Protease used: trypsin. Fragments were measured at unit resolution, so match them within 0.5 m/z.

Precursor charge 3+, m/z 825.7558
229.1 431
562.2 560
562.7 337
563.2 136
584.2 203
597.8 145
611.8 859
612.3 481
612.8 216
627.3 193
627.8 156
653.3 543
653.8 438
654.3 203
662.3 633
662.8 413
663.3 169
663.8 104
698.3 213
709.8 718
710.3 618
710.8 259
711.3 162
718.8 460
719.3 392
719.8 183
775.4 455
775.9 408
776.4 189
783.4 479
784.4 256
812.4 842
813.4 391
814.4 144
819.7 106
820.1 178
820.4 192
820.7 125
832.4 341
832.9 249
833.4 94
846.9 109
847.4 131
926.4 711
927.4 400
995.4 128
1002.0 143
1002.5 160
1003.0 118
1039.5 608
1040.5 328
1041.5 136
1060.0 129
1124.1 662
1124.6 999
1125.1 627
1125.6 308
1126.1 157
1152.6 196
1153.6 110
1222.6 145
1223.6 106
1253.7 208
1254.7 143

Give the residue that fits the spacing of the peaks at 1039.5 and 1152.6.
Taking the difference yields 113.1, in agreement with leucine or isoleucine (L/I), residue mass 113.1.

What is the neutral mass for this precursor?
It comes to 2474.246 Da, via (m/z − 1.00728) × 3.

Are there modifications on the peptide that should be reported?
Affirmative: oxidation on M1 and a diglycine remnant of ubiquitin on K17.

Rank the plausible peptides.
- M[+15.9949]GPDRPIPDQVTIINPK[+114.0429]DEPL (prob. 98%)

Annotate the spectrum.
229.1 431 y2
562.2 560 b10++
562.7 337 unassigned
563.2 136 unassigned
584.2 203 unassigned
597.8 145 unassigned
611.8 859 b11++
612.3 481 unassigned
612.8 216 unassigned
627.3 193 y10++
627.8 156 unassigned
653.3 543 b6-NH3 or b12-H2O++
653.8 438 unassigned
654.3 203 unassigned
662.3 633 b12++
662.8 413 unassigned
663.3 169 unassigned
663.8 104 unassigned
698.3 213 y5-NH3
709.8 718 unassigned
710.3 618 unassigned
710.8 259 unassigned
711.3 162 unassigned
718.8 460 b13++
719.3 392 unassigned
719.8 183 unassigned
775.4 455 b14++
775.9 408 unassigned
776.4 189 unassigned
783.4 479 b7
784.4 256 b7 iso1
812.4 842 y6
813.4 391 y6 iso1
814.4 144 unassigned
819.7 106 unassigned
820.1 178 prec-H2O+++
820.4 192 unassigned
820.7 125 unassigned
832.4 341 b15++
832.9 249 unassigned
833.4 94 unassigned
846.9 109 unassigned
847.4 131 y14++
926.4 711 y7
927.4 400 y7 iso1
995.4 128 b9
1002.0 143 unassigned
1002.5 160 b17++
1003.0 118 unassigned
1039.5 608 y8
1040.5 328 y8 iso1
1041.5 136 unassigned
1060.0 129 b18++
1124.1 662 unassigned
1124.6 999 b19++
1125.1 627 unassigned
1125.6 308 unassigned
1126.1 157 unassigned
1152.6 196 y9
1153.6 110 y9 iso1
1222.6 145 b11
1223.6 106 b11 iso1
1253.7 208 y10
1254.7 143 y10 iso1

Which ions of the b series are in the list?
b7, b9, b10, b11, b12, b13, b14, b15, b17, b18 and b19.

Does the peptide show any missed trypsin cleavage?
Zero.

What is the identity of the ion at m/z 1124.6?
m/z 1124.6 = b19++; the first 19 residues (MGPDRPIPDQVTIINPKDE), charge 2+.

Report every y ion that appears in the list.
y2, y6, y7, y8, y9, y10 and y14.